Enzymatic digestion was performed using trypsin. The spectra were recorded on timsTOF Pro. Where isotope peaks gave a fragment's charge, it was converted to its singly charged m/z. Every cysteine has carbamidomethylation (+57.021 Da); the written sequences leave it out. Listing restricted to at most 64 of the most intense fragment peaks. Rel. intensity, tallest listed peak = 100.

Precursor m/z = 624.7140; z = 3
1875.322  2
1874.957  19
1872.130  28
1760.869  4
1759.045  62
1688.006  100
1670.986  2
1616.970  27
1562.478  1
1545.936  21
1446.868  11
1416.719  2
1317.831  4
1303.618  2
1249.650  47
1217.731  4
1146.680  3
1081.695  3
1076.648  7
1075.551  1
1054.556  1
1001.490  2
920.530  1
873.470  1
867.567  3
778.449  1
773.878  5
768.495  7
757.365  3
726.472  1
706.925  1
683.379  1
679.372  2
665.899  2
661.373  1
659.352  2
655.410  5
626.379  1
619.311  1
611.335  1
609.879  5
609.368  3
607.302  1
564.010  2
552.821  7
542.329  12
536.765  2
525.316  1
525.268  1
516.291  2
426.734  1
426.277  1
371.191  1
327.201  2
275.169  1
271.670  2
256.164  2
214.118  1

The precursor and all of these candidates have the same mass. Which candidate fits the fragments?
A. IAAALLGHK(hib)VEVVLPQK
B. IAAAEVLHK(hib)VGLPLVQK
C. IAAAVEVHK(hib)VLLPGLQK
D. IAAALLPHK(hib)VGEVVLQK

(C)

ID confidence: 90%
Ion assignments:
275.169,y2
542.329,y5
271.670,y5++
655.410,y6
768.495,y7
867.567,y8
1081.695,y9
609.879,y10++
1317.831,y11
1446.868,y12
1545.936,y13
1616.970,y14
1688.006,y15
1759.045,y16
256.164,b3
327.201,b4
426.277,b5
552.821,b10++
1217.731,b11
609.368,b11++
665.899,b12++
1670.986,y15-NH3
1872.130,precursor
214.118,int(AAA)
371.191,int(AAVE)